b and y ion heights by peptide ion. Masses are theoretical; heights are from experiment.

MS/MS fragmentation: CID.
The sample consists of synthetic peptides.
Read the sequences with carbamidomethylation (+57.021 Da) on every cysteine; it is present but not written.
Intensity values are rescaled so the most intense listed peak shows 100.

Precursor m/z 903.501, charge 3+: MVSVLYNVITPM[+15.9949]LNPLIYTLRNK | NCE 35
417.257 2 y3
530.341 3 y4
559.340 3 y9^2
616.362 3 y10^2
631.389 3 y5
672.904 3 y11^2
693.364 4 b6
746.421 2 y12^2
794.948 100 y13^2
807.407 4 b7
845.471 57 y14^2
951.548 24 y16^2
1008.569 54 y17^2
1019.559 6 b9
1020.620 3 y8
1117.673 6 y9
1120.607 6 b10
1196.177 3 y20^2
1217.660 2 b11
1224.673 3 b21^2
1231.716 6 y10
1239.693 32 y21^2
1289.227 2 y22^2

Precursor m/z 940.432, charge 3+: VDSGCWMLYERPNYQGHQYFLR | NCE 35
432.230 1 y6^2
435.271 3 y3
460.741 1 y7^2
519.187 1 b5
598.335 5 y4
606.301 3 y9^2
699.302 1 b11^2
705.266 4 b6
711.849 9 y11^2
726.393 8 y5
789.900 59 y12^2
836.307 5 b7
854.421 46 y13^2
863.452 19 y6
886.382 3 b14^2
920.474 16 y7
949.391 1 b8
992.495 100 y15^2
1047.451 7 b17^2
1048.532 8 y8
1058.015 95 y16^2
1111.481 7 b18^2
1112.454 4 b9
1151.055 91 y17^2
1193.012 4 b19^2
1211.596 3 y9
1231.070 23 y18^2
1241.497 3 b10
1259.581 24 y19^2
1266.547 3 b20^2
1303.097 41 y20^2
1323.089 5 b21^2
1360.610 14 y21^2
1397.598 5 b11
1422.691 12 y11

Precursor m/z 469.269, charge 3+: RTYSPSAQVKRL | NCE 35
258.156 11 b2
288.203 19 y2
303.156 7 b5^2
322.216 7 y5^2
346.672 7 b6^2
357.735 37 y6^2
382.190 15 b7^2
416.298 93 y3
421.219 15 b3
446.220 11 b8^2
449.777 37 y8^2
493.293 4 y9^2
495.754 4 b9^2
508.251 78 b4
515.366 100 y4
574.825 7 y10^2
625.349 41 y11^2
637.852 4 b11^2
643.425 70 y5
692.336 44 b6
714.462 22 y6
763.373 33 b7
801.494 11 y7
891.432 22 b8
898.547 4 y8

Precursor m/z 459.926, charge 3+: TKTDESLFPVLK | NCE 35
147.113 2 y1
228.663 10 y4^2
230.150 4 b2
260.197 12 y2
288.137 3 b5^2
302.197 25 y5^2
331.653 13 b6^2
359.265 17 y3
388.195 38 b7^2
402.255 10 y7^2
446.225 3 b4
456.318 5 y4
559.790 2 b10^2
575.267 16 b5
603.386 100 y5
616.332 6 b11^2
662.299 20 b6
716.471 12 y6
775.383 16 b7
803.503 3 y7
922.452 3 b8

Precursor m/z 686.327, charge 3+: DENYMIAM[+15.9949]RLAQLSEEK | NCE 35
245.077 9 b2
246.619 2 y4^2
276.155 4 y2
359.120 11 b3
367.190 2 y6^2
405.198 5 y3
492.230 17 y4
522.183 19 b4
537.301 9 y9^2
570.744 28 b9^2
605.314 22 y5
610.819 12 y10^2
627.286 11 b10^2
646.337 53 y11^2
653.224 14 b5
662.805 32 b11^2
702.879 39 y12^2
726.834 24 b12^2
733.373 26 y6
766.308 9 b6
768.400 80 y13^2
783.376 14 b13^2
804.410 21 y7
826.892 6 b14^2
837.345 2 b7
849.931 47 y14^2
906.953 100 y15^2
917.494 3 y8
955.935 14 b16^2
984.380 2 b8
1140.481 1 b9
1324.602 2 b11